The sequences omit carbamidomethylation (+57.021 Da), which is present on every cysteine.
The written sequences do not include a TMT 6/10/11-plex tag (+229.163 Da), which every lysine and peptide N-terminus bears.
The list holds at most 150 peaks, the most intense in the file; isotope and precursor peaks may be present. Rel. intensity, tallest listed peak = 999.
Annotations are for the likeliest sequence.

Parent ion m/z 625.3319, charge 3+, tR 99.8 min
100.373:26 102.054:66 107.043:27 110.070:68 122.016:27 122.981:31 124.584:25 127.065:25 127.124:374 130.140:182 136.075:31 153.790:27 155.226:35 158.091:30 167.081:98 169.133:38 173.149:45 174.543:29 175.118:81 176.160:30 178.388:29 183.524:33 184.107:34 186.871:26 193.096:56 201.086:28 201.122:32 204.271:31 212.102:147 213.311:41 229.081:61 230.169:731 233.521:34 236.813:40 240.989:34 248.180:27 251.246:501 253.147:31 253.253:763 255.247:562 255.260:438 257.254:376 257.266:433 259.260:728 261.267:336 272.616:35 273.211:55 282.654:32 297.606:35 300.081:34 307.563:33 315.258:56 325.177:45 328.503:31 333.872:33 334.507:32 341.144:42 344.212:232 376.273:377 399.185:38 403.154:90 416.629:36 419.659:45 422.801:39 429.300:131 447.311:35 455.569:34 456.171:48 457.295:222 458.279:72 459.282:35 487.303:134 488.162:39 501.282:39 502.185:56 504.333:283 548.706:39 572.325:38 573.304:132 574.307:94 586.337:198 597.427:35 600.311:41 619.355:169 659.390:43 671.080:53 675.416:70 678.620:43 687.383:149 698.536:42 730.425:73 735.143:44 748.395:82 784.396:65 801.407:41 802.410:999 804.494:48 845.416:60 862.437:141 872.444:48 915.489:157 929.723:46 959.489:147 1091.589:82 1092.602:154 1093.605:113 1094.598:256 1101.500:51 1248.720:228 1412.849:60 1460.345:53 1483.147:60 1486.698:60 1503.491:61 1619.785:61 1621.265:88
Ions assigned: y1 +K 376.273, y2 +Q 504.333, y3 +D 619.355, y4 +E 748.395, y5 +N 862.437, y6 +P 959.489, b1 +N 344.212, b2 +I 457.295, b3 +E 586.337, b4 +T 687.383, b5 +D 802.410, b6 +I 915.489, y2-NH3 487.303, y5-NH3 845.416, b5-H2O 784.396, a2 429.300, a4 659.390, PNE internal 341.144, PNED internal 456.171, imm E 102.054, tag ion 230.169, tag reporter 127.124, tag reporter 130.140
Candidates:
#1 NIETDIPNEDQK (0.99)
PTMs: only the fixed ones | Theoretical neutral mass: 1872.9835 Da | Error: -5.1 ppm | Matched intensity: 37% | Bond coverage: 11 of 11 | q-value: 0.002 | Order taken from the database: none

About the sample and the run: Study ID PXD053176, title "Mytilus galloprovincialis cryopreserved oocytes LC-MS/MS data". Biological source: Mytilus galloprovincialis. Sample details: material: oocytes; multiplexed conditions: seawater control, DMSO 1.5 M, ethylene glycol 1.5 M, each cryoprotectant with flash freezing or monitored slow freezing; fraction: 1. Protease for the digest: trypsin. Spectra from LTQ Orbitrap Elite.